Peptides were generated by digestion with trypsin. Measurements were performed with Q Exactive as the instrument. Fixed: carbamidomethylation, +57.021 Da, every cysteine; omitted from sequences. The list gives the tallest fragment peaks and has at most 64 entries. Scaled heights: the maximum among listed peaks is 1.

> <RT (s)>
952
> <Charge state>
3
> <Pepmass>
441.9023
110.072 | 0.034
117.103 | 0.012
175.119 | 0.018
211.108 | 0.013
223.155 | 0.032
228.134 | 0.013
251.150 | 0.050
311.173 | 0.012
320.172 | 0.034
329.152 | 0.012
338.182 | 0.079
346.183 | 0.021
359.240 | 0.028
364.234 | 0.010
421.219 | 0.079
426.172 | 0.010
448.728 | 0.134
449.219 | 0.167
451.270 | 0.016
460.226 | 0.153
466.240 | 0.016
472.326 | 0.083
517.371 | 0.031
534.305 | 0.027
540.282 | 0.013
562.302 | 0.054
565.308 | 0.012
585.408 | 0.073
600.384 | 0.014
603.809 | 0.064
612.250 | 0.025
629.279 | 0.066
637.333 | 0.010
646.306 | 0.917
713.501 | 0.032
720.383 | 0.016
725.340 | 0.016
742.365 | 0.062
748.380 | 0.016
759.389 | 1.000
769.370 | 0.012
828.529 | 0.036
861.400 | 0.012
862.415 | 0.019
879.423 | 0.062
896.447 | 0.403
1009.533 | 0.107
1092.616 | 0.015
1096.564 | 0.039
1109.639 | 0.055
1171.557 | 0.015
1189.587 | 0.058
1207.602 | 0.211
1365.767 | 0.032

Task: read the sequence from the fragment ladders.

The neutral mass is 1322.685 Da for the 3+ precursor at m/z 441.9023.

Take water plus a proton (19.018) as the start and read the y series from the C-terminus:
y1 175.119: +156.101 = R
y3 346.183: +171.064 = possibly G + N (order not shown)
y4 460.226: +114.043 = N
y5 646.306: +186.080 = W
y6 759.389: +113.083 = L/I
y7 896.447: +137.058 = H
y8 1009.533: +113.086 = L/I
y9 1096.564: +87.031 = S
Spacing between the final y ion and MH+: 227.13 = possibly A + R, or L/I + N, or Q + V (order not shown)

b series | from N-terminus | start H+ (1.007):
b2 228.134: +227.127 = possibly A + R, or L/I + N, or Q + V (order not shown)
b ion 565.308: +337.174 = a gap, not read here

Partial sequence: <gap 227.127>SLHLWN<gap 171.064>R. L stands for leucine or isoleucine, which have the same mass.

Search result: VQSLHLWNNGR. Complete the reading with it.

The gap of 227.127 is VQ, calculated 227.127.
The gap of 171.064 is NG, calculated 171.064.
Whole peptide: calculated 1322.684 Da, measured 1322.685.

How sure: 99%
Peaks accounted for:
* 110.072 = imm H
* 175.119 = y1
* 211.108 = b2-NH3
* 223.155 = int. LH-CO
* 228.134 = b2
* 251.150 = int. LH
* 320.172 = int. SLH-H2O
* 338.182 = int. SLH
* 346.183 = y3
* 364.234 = int. LHL
* 448.728 = y7^2+
* 460.226 = y4
* 466.240 = int. QSLH
* 565.308 = b5
* 603.809 = y10-H2O^2+
* 629.279 = y5-NH3
* 646.306 = y5
* 742.365 = y6-NH3
* 759.389 = y6
* 879.423 = y7-NH3
* 896.447 = y7
* 1009.533 = y8
* 1096.564 = y9
* 1207.602 = y10-NH3